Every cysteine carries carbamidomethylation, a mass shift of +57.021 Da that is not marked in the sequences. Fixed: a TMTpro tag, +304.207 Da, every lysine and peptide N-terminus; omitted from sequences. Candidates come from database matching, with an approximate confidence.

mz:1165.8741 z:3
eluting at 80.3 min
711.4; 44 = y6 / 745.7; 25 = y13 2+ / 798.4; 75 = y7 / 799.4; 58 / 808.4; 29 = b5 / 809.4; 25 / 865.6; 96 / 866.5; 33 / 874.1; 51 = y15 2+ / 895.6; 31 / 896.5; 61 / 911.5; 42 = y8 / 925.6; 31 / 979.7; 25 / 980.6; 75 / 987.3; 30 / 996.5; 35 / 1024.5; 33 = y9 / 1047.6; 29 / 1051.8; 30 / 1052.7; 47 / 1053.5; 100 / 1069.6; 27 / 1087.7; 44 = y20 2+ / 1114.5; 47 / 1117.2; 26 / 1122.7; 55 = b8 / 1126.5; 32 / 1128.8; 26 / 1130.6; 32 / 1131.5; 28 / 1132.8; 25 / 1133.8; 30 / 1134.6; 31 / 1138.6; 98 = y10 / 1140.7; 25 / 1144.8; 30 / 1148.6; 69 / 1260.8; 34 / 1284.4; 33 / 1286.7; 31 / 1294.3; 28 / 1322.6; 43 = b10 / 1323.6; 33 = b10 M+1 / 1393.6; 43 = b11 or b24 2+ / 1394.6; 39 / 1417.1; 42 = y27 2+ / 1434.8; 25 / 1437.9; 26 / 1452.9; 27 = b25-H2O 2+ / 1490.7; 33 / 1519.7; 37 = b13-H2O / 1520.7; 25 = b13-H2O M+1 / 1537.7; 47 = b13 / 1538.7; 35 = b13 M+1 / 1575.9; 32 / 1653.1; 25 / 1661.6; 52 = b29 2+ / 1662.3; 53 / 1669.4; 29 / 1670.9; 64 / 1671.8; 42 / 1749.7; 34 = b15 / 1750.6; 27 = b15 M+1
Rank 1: TEEGSGPCAEAGSPDQEGFFNLLSHVQGDR
Assignment confidence: 0.99
Modifications: only the fixed ones; Chemical formula: C141[13C]7H224N40[15N]2O54S; Monoisotopic mass: 3494.5969 Da; Mass error: +1.0 ppm; Explained intensity: 37%; Bond coverage: 13 of 29; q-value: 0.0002; Protein match: Purkinje cell protein 2 homolog (PCP2, Q8IVA1); Order taken from the database: T1-E3, G4-S5, G6-C8, A9-E10, A11-S13, P14-D15, Q16-E17, G18-F20, H25-D29

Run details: The material is from Homo sapiens. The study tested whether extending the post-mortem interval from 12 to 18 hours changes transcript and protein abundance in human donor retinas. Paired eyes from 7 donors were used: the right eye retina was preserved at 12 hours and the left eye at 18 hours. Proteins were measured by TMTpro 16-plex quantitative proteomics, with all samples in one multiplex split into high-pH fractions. Experimental condition: material: retina (macular punch inferior to fovea); mixed in multiplex: post-mortem interval 12 h and 18 h, 7 donors; fraction: high pH fraction 21% acetonitrile. Proteins were proteolysed with trypsin. Data were collected with CID fragmentation on Orbitrap Eclipse. Fragment m/z values are accurate only to about 0.5.